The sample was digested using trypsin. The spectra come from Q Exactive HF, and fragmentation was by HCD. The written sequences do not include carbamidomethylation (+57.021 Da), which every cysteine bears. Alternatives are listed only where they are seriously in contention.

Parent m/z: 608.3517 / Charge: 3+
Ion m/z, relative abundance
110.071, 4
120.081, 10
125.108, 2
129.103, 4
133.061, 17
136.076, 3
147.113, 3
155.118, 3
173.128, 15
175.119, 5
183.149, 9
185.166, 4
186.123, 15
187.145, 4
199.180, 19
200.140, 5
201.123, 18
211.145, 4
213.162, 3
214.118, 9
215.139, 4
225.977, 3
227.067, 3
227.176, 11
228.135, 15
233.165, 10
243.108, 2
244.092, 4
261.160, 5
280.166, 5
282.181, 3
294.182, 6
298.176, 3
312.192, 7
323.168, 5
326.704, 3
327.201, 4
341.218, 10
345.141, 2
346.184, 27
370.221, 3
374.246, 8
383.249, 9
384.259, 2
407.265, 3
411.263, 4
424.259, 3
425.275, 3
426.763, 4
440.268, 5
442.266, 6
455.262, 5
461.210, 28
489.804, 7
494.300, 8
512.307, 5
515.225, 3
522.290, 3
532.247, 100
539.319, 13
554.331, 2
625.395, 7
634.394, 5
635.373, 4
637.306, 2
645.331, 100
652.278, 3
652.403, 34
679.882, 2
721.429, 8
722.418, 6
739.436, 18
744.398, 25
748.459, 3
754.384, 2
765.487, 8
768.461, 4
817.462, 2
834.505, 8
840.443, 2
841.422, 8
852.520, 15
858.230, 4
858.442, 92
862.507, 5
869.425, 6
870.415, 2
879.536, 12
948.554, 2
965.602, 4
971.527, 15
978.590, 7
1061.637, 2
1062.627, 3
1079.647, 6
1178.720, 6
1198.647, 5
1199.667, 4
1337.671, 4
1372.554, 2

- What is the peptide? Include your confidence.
  LSPITINLINVLADNGR, very strong

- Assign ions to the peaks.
  173.13 = a2 | 175.12 = y1 | 183.15 = int. PI-CO | 185.17 = int. VL-CO | 186.12 = int. NV-CO | 187.15 = int. IT-CO | 199.18 = int. LI-CO | 200.14 = int. IN-CO | 201.12 = b2 | 211.15 = int. PI | 213.16 = int. VL | 214.12 = int. NV | 215.14 = int. IT | 227.18 = int. LI | 228.14 = int. IN | 280.17 = b3-H2O | 294.18 = int. PIT-H2O | 298.18 = b3 | 312.19 = int. PIT | 323.17 = y6++ | 327.20 = int. INV | 341.22 = int. INL | 346.18 = y3 | 411.26 = b4 | 425.28 = int. PITI | 442.27 = int. ITIN | 455.26 = int. NLIN | 461.21 = y4 | 494.30 = b5-H2O | 512.31 = b5 | 515.23 = y5-NH3 | 532.25 = y5 | 539.32 = int. PITIN | 625.40 = b6 | 645.33 = y6 | 652.40 = int. PITINL | 721.43 = b7-H2O | 739.44 = b7 | 744.40 = y7 | 834.51 = b8-H2O | 841.42 = y8-NH3 | 852.52 = b8 | 858.44 = y8 | 965.60 = b9 | 971.53 = y9 | 1061.64 = b10-H2O | 1062.63 = b10-NH3 | 1079.65 = b10 | 1178.72 = b11 | 1198.65 = y11

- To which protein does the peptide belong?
  ATP synthase peripheral stalk subunit OSCP, mitochondrial (atp5po, A0A2U9C7U9), residues 131 to 147; the same sequence is also encoded elsewhere (other genes: 1).

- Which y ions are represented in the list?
  y1, y3, y4, y5, y6, y7, y8, y9 and y11.

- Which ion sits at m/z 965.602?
  That's b9 at m/z 965.602, in other words the first 9 residues (LSPITINLI), charge 1+.